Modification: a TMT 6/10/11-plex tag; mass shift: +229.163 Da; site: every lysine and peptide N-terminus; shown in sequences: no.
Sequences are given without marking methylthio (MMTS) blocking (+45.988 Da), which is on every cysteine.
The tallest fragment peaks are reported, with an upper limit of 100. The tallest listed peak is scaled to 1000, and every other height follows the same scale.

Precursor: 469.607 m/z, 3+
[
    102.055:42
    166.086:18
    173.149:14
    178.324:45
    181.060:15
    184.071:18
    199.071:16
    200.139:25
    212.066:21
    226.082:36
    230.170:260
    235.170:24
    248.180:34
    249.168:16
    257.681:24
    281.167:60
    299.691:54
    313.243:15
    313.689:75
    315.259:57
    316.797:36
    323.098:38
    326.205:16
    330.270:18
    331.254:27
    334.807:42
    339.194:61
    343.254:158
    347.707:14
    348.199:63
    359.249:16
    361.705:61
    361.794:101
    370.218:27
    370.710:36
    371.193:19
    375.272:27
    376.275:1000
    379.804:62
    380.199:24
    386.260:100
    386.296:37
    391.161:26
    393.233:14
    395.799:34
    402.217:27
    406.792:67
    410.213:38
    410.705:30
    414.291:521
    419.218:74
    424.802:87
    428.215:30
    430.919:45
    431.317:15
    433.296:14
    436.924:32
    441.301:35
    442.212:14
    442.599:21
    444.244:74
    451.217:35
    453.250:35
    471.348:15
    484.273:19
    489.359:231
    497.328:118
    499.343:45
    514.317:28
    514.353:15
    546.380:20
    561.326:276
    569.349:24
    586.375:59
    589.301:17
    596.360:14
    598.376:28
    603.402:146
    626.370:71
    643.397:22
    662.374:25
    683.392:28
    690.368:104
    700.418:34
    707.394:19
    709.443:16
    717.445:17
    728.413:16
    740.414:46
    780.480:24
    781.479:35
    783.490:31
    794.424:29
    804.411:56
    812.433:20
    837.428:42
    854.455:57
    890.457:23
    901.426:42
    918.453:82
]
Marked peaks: 376.275 is y1 +K, 489.359 is y2 +I, 603.402 is y3 +N, 717.445 is y4 +N, 343.254 is b1 +L, 414.291 is b2 +A, 561.326 is b3 +M(+15.99), 690.368 is b4 +E, 804.411 is b5 +N, 918.453 is b6 +N, 359.249 is y1-NH3, 471.348 is y2-H2O, 586.375 is y3-NH3, 700.418 is y4-NH3, 497.328 is b3-CH4SO, 626.370 is b4-CH4SO, 740.414 is b5-CH4SO, 854.455 is b6-CH4SO, 901.426 is b6-NH3, 315.259 is a1, 386.296 is a2, 662.374 is a4, 890.457 is a6, 102.055 is immonium E, 230.170 is intact tag
Putative peptide: LAM(+15.99)ENNIK
Est. probability: 0.99
PTMs: oxidation on M3; Matched intensity: 58%; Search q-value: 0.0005; From protein: Lipoamide acyltransferase component of branched-chain alpha-keto acid dehydrogenase complex, mitochondrial (Dbt, P53395)

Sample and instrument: The sample material stems from Mus musculus. Conditions of this sample: strain: C57BL/6J; material: quadriceps muscle; extract: TiO2 phosphopeptide enrichment (acetyl-lysine flow-through); sex: female; mixed groups: young, aged, aged + Corylin, pooled reference. Digestion of the proteins employed trypsin. Spectra from Orbitrap Fusion Lumos.